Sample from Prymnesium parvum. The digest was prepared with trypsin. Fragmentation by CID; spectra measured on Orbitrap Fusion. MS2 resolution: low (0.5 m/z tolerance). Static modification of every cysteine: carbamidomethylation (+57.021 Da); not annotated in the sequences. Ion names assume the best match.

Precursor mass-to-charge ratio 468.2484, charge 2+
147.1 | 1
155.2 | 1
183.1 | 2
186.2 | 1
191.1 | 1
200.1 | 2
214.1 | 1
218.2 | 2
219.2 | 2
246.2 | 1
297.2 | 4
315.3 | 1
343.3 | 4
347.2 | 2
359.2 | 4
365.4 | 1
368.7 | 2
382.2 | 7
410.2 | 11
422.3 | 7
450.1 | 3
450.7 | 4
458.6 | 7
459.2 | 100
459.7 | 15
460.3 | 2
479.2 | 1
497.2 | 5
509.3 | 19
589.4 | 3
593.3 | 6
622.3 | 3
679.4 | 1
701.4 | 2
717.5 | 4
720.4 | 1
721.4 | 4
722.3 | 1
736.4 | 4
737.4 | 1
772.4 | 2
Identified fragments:
y1 147.1
y2 218.2
y4 422.3
y5 509.3
y6 622.3
y8 736.4
b4-NH3 297.2
b5-NH3 410.2
b6-NH3 497.2
b8-NH3 701.4
b9-NH3 772.4
p-H2O²⁺ 459.2
y8+i 737.4
Peptide call: QAGGLSGFAK
Reliability: 99%
Molecular formula: C41H66N12O13 | Explained intensity: 66% | Backbone bonds with an ion: 6 of 9 | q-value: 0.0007